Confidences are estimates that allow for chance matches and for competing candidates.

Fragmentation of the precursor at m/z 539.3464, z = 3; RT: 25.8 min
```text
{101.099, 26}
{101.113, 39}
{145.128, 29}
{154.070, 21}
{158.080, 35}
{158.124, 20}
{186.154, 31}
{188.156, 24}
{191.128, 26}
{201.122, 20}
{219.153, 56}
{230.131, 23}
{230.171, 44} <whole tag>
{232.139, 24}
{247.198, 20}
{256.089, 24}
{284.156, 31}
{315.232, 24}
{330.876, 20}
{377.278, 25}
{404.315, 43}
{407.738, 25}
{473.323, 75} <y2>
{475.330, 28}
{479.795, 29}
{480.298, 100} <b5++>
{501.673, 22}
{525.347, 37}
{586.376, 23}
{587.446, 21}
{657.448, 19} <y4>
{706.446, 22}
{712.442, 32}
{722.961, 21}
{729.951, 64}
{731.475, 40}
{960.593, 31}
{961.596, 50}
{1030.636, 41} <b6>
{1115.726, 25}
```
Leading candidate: (tmt)-K(tmt)VGTDAIPK(tmt)
Posterior probability: 0.90
Modified residues: a TMT 6/10/11-plex tag on the N-terminus, a TMT 6/10/11-plex tag on K1 and a TMT 6/10/11-plex tag on K9
Elemental formula: C65[13C]12H133N14[15N]3O19
Theoretical neutral mass: 1615.0277 Da
Explained intensity: 21%
Cleavages seen: 3 of 8
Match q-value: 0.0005
Neutral mass: 1615.017 Da

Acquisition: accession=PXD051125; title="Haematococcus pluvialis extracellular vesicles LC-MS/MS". The sample: organism: Haematococcus pluvialis; material: extracellular vesicles from culture medium; treatment: high light (350 µmol/m2/s) and sodium acetate (45 mM) stress; extract: exosome protein extraction kit, tryptic peptides; method: TMT labelling, HPLC fractionation, LC-MS/MS. Peptides were generated by digestion with trypsin.